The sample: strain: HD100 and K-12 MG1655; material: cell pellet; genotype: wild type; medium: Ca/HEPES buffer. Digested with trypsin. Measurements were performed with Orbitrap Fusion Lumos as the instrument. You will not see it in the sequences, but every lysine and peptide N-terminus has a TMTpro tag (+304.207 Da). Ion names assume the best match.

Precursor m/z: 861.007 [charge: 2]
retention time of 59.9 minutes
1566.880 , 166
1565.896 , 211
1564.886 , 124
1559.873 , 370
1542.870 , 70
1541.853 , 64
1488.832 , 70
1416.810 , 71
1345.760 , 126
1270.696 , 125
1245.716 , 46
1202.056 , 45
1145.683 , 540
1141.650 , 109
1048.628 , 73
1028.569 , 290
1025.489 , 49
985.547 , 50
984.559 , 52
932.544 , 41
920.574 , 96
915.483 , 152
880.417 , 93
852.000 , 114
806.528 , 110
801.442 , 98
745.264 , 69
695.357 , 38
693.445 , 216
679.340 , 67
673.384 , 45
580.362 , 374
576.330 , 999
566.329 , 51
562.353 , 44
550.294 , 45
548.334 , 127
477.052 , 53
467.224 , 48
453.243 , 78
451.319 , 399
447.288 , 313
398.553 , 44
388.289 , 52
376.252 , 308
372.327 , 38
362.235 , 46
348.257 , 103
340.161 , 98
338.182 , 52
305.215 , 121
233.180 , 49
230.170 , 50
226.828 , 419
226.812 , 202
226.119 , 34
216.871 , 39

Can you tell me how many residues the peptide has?
Its length is 10 residues.

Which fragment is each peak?
* 576.33 = b3
* 1145.68 = y7
* 451.32 = y1
* 580.36 = y2
* 447.29 = b2
* 376.25 = b1
* 1028.57 = b7
* 693.45 = y3
* 915.48 = b6
* 548.33 = a3
* 1345.76 = y9
* 1270.70 = b9
* 305.22 = intact tag
* 852.00 = p-H2O²⁺
* 806.53 = y4
* 1141.65 = b8
* 348.26 = a1
* 340.16 = PQN internal
* 801.44 = b5
* 920.57 = y5
* 453.24 = PQNL internal
* 1048.63 = y6
* 566.33 = PQNLI internal
* 673.38 = b4
* 562.35 = y2-H2O
* 226.12 = PQ internal

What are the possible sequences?
- AAEPQNLIEK (confidence 99%)

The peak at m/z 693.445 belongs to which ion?
The ion at m/z 693.445 is y3, corresponding to the last 3 residues (IEK), charge 1+.

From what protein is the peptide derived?
rRNA methyltransferase (Bd0690, Q6MPZ8), residues 121 to 130.